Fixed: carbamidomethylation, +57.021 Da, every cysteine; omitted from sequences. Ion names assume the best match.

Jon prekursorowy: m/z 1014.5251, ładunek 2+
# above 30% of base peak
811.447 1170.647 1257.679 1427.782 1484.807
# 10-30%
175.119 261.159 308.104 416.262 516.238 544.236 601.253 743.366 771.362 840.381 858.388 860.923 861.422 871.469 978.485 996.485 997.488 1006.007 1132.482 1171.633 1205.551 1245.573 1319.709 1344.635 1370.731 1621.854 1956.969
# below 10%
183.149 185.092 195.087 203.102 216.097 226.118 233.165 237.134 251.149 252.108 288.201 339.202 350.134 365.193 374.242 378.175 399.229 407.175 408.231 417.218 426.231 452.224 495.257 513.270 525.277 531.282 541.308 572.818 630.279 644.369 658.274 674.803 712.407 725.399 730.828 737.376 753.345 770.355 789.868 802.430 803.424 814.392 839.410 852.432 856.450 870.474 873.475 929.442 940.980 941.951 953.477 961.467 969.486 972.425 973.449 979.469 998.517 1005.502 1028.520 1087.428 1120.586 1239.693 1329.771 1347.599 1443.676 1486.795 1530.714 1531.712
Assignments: 175.12 y1 +R, 288.20 y2 +I, 416.26 y3 +Q, 531.28 y4 +D, 644.37 y5 +L, 873.48 y7 +QT, 1170.65 y10 +PSI, 1257.68 y11 +S, 1427.78 y13 +GL, 1484.81 y14 +G, 1621.85 y15 +H, 811.45 y15 2+, 940.98 y17 2+ +CV, 308.10 b2 +FC, 407.18 b3 +V, 544.24 b4 +H, 601.25 b5 +G, 658.27 b6 +G, 771.36 b7 +L, 858.39 b8 +S, 399.23 y3-NH3, 513.27 y4-H2O, 856.45 y7-NH3, 802.43 y15-H2O 2+, 753.35 b7-H2O, 840.38 b8-H2O, 516.24 a4, 630.28 a6, 743.37 a7, 1005.50 precursor-H2O 2+, 1006.01 precursor-NH3 2+, 185.09 int SP, 195.09 int HG, 237.13 int VH, 252.11 int HGG, 365.19 int HGGL, 426.23 int PSIQ
Rank 1: FCVHGGLSPSIQTLDQIR, confident
Modifications: only the fixed ones | Theoretical neutral mass: 2027.0258 Da | Error: +4.8 ppm | Matched intensity: 56% | Bond coverage: 14 of 17 | Taxon: Homo sapiens | Precursor neutral mass: 2027.036 Da | Residues whose order the peaks leave open: P9-I11, Q12-T13

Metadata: The biological source of the sample is Homo sapiens. Sample conditions: run type: fraction series; strain: Hep3B; material: cells; health: hepatocellular carcinoma; method: Q Exactive, data-dependent LC-MS/MS; fraction: fraction 13. How were the ions fragmented? By HCD.